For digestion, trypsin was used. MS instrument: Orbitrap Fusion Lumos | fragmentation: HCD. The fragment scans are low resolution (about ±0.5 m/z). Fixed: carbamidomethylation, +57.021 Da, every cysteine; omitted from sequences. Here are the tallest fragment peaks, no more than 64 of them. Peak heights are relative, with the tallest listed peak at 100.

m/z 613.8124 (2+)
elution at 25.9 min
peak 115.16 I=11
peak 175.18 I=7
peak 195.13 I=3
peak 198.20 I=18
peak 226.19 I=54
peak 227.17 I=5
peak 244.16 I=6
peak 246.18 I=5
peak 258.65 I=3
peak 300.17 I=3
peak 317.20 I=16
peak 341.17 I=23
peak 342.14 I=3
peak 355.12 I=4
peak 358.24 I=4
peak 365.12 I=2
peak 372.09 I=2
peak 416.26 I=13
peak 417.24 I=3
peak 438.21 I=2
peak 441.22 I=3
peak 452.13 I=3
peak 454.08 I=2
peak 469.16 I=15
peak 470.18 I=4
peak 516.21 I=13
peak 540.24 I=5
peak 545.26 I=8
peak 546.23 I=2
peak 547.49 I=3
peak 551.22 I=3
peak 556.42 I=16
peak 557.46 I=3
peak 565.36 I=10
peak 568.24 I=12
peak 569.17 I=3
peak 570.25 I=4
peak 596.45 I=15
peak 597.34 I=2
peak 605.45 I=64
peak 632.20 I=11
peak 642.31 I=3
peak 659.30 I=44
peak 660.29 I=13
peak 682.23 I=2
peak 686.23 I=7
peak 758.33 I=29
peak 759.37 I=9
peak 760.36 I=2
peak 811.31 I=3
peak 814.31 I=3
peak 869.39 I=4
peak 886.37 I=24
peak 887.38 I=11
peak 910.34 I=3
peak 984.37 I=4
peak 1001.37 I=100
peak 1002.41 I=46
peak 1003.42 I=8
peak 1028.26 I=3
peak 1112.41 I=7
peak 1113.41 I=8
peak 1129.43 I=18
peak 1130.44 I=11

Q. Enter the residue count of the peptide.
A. Its length is 11 residues.

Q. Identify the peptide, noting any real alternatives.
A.
* PQDQVNEVAAR (prob. 0.99)

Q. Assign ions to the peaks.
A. y1 175.18 | a2 198.20 | b2 226.19 | y2 246.18 | y3-NH3 300.17 | y3 317.20 | b3 341.17 | y4 416.26 | y4 isotope 417.24 | a4 441.22 | b4-NH3 452.13 | b4 469.16 | b4 isotope 470.18 | a5 540.24 | y5 545.26 | y5 isotope 546.23 | b5-NH3 551.22 | y10-H2O 2+ 556.42 | y10 2+ 565.36 | b5 568.24 | b5 isotope 569.17 | y6-NH3 642.31 | y6 659.30 | y6 isotope 660.29 | b6 682.23 | y7 758.33 | y7 isotope 759.37 | b7 811.31 | y8-NH3 869.39 | y8 886.37 | y8 isotope 887.38 | b8 910.34 | y9-NH3 984.37 | y9 1001.37 | y9 isotope 1002.41 | y10-NH3 1112.41 | y10 1129.43 | y10 isotope 1130.44

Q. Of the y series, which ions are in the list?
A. y1, y2, y3, y4, y5, y6, y7, y8, y9 and y10.

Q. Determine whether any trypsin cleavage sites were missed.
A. The peptide contains none.

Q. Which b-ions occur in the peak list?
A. b2, b3, b4, b5, b6, b7 and b8.